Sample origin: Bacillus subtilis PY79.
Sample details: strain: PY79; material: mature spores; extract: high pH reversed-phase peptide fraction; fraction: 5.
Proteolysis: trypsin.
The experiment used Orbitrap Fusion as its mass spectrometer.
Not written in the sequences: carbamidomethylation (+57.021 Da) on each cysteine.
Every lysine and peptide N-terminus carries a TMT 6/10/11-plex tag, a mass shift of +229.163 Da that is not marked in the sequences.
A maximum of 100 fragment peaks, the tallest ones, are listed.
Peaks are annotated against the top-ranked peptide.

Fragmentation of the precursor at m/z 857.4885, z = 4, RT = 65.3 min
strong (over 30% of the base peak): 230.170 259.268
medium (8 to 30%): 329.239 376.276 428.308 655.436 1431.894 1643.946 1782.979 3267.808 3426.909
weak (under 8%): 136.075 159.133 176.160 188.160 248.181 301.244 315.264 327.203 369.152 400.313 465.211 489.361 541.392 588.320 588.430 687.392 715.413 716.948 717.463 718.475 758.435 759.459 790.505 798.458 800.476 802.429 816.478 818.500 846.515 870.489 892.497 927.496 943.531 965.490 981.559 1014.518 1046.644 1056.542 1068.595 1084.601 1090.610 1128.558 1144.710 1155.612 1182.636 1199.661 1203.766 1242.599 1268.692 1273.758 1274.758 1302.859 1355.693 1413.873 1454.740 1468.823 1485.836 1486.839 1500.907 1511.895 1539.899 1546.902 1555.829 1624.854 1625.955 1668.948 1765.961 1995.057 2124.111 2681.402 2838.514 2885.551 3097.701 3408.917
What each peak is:
136.075 immonium Y
230.170 cleaved tag
301.244 a1
327.203 internal VIN
329.239 b1
376.276 y1
400.313 a2
428.308 b2
489.361 y2
541.392 b3
588.430 y3
655.436 b4
790.505 a5
798.458 internal PN[+0.9840]EVK
818.500 b5
846.515 y5
927.496 internal PN[+0.9840]EVKE
981.559 b6
1068.595 b7
1182.636 b8
1203.766 y6
1413.873 y8-H2O
1431.894 y8
1511.895 a9
1539.899 b9
1546.902 y9
1625.955 y10-H2O
1765.961 b11-NH3
1782.979 b11
1995.057 b13
2124.111 b14
2838.514 b18
2885.551 y18
3097.701 y20
Possible peptides: {"VVINYYSNKQDPN[+0.9840]EVKEEVIK selected as M+1": "probable"}
PTMs: deamidation on N13; Monoisotopic mass: 3424.9265 Da; Residues whose order the peaks leave open: Q10-D11